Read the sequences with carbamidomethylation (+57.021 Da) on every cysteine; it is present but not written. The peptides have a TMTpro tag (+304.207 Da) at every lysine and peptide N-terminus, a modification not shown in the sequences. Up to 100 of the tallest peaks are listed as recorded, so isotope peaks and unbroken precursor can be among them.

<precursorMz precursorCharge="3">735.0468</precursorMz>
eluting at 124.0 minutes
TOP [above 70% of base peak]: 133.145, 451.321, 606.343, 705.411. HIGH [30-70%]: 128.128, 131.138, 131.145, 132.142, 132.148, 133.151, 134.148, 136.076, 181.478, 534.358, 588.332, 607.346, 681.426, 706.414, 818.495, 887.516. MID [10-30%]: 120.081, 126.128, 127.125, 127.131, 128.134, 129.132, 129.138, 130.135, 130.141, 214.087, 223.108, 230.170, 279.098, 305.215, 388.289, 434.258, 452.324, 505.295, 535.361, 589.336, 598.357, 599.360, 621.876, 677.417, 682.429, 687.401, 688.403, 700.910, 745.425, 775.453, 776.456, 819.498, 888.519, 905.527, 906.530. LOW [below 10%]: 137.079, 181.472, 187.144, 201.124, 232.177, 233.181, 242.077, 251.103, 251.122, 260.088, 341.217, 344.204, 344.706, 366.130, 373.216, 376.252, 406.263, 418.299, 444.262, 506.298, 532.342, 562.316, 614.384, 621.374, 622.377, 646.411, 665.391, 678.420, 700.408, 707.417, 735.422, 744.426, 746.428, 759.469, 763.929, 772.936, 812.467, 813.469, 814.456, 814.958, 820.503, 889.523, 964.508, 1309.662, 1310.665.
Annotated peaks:
y1+ +K 451.321
y2+ +M(ox) 598.357
y3+ +F 745.425
y3++ 373.216
b1+ +E 434.258
b2+ +A 505.295
b3+ +T 606.343
b4+ +V 705.411
b5+ +L 818.495
b6+ +S 905.527
y2-CH4SO+ 534.358
y3-CH4SO+ 681.426
y3-CH4SO++ 341.217
y4-CH4SO+ 812.467
b3-H2O+ 588.332
b4-H2O+ 687.401
b6-H2O+ 887.516
b10-H2O+ 1309.662
a1+ 406.263
a4+ 677.417
internal-TV 201.124
internal-SY-CO 223.108
internal-DGS-H2O 242.077
internal-SY 251.103
internal-DGS 260.088
internal-YD 279.098
internal-SYD 366.130
imm. F 120.081
imm. Y 136.076
tag ion 305.215
tag reporter 126.128
tag reporter 127.125
tag reporter 127.131
tag reporter 128.128
tag reporter 128.134
tag reporter 129.132
tag reporter 129.138
tag reporter 130.135
tag reporter 130.141
tag reporter 131.138
tag reporter 131.145
tag reporter 132.142
tag reporter 132.148
tag reporter 133.145
tag reporter 133.151
tag reporter 134.148
imm. Y iso1 137.079
y1+ iso1 452.324
b2+ iso1 506.298
y2-CH4SO+ iso1 535.361
b3-H2O+ iso1 589.336
y2+ iso1 599.360
b3+ iso1 607.346
a4+ iso1 678.420
y3-CH4SO+ iso1 682.429
b4-H2O+ iso1 688.403
b4+ iso1 706.414
b4+ iso2 707.417
y3+ iso1 746.428
y4-CH4SO+ iso1 813.469
b5+ iso1 819.498
b5+ iso2 820.503
b6-H2O+ iso1 888.519
b6-H2O+ iso2 889.523
b6+ iso1 906.530
b10-H2O+ iso1 1310.665
Likeliest peptide: EATVLSYDGSMFM(ox)K, confident
PTMs: oxidation on M13
Bond coverage: 9 of 13
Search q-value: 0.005
Neutral mass: 2202.119 Da
Residues whose order the peaks leave open: Y7-M11

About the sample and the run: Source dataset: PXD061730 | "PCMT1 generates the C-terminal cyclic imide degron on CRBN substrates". The study covers Homo sapiens and Mus musculus. Sample details: run type: fraction series; material: hippocampus; tmt channels: wild type and Crbn knockout mice (4 each); fraction: 14. Proteins were digested with trypsin. The fragmentation method was HCD, and the measurements were made on Orbitrap Eclipse.